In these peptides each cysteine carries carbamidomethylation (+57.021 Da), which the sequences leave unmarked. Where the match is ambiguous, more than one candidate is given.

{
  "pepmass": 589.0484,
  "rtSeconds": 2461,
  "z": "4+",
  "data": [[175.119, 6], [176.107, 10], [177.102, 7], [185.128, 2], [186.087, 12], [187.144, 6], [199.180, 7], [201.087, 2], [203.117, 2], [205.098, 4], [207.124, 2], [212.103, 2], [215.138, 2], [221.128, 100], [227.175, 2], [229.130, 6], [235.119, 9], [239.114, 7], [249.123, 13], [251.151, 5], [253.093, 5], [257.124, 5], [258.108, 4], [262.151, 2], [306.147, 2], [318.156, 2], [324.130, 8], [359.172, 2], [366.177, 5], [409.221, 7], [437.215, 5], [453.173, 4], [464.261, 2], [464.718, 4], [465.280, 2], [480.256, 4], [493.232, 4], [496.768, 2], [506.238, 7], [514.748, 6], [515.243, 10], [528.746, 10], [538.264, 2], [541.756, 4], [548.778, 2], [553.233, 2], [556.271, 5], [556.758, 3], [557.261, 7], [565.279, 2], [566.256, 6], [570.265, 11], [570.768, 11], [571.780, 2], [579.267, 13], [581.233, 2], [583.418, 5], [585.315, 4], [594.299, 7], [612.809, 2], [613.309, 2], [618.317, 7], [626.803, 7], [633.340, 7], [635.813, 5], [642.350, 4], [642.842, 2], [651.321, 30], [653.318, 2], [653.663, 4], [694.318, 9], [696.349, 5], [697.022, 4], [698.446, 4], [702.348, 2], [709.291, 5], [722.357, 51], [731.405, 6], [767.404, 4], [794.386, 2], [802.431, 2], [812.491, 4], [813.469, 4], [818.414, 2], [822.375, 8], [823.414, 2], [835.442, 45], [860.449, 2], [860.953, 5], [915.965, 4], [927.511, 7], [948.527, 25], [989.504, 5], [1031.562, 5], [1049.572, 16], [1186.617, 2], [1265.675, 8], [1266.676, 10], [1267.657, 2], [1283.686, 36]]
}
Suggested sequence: AFGASAEADHLPHTLLAGNAFSR
Confidence: near certain
PTMs: none
Chemical formula: C104H157N31O32
Calculated monoisotopic mass: 2352.1611 Da
Precursor error: +1.4 ppm
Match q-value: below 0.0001
Marked peaks:
| m/z | ion |
|---|---|
| 175.119 | y1 |
| 262.151 | y2 |
| 306.147 | AFS internal |
| 324.130 | ADH internal |
| 366.177 | DHL internal |
| 409.221 | y3 |
| 437.215 | ADHL internal |
| 453.173 | EADH internal |
| 465.280 | HTLL internal |
| 480.256 | y4 |
| 594.299 | y5 |
| 633.340 | y12-H2O^2 |
| 642.350 | y12^2 |
| 651.321 | y6 |
| 694.318 | b14-H2O^2 |
| 722.357 | y7 |
| 818.414 | y8-NH3 |
| 835.442 | y8 |
| 860.449 | y16^2 |
| 915.965 | y17-H2O^2 |
| 948.527 | y9 |
| 1031.562 | y10-H2O |
| 1049.572 | y10 |
| 1265.675 | y12-H2O |
| 1266.676 | y12-H2O iso1 |
| 1283.686 | y12 |

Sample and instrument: The proteins were cleaved with trypsin. Fragmentation by HCD; spectra measured on Q Exactive HF.